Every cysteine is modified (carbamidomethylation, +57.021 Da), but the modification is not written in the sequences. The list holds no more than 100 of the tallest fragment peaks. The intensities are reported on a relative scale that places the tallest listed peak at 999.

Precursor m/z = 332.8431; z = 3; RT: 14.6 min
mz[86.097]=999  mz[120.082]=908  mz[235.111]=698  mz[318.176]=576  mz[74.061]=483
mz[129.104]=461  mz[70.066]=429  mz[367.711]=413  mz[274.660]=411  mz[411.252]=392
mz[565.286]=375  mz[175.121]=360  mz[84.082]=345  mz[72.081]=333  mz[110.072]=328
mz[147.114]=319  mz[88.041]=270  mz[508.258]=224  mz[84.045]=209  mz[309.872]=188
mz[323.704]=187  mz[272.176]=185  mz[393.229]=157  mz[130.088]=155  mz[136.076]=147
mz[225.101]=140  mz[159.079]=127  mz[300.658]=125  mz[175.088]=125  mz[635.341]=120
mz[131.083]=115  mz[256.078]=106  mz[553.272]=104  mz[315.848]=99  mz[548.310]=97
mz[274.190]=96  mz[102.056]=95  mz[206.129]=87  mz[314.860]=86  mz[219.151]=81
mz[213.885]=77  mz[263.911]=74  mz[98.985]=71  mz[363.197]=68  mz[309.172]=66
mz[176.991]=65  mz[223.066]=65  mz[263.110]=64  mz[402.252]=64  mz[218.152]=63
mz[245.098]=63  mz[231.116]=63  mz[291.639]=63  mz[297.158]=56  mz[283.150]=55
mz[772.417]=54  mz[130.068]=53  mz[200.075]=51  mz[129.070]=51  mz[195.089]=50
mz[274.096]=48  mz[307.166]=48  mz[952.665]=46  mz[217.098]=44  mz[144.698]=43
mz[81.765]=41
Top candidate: DFVSHHVR
Probability correct: 99%
Runners-up: none found
Calculated monoisotopic mass: 995.4937 Da
Explained intensity: 42%
Backbone bonds with an ion: 6 of 7
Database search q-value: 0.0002
Protein match: Nucleobindin-1 (NUCB1, Q02818)
Residues: 90-97
Species: Homo sapiens
Order not shown by the fragments: D1-F2
Matched peaks:
72.08,imm. V
88.04,a1
110.07,imm. H
120.08,imm. F
175.12,y1
206.13,y3++
225.10,internal SH
235.11,a2
245.10,b2-H2O
274.19,y2
274.66,y4++
309.17,y5-H2O++
318.18,y5++
367.71,y6++
411.25,y3
548.31,y4
635.34,y5

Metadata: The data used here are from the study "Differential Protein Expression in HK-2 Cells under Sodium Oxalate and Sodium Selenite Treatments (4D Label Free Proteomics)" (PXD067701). Organism: Homo sapiens. Sample details: strain: HK-2; material: cells. Digested with trypsin. Instrument: Q Exactive, HCD.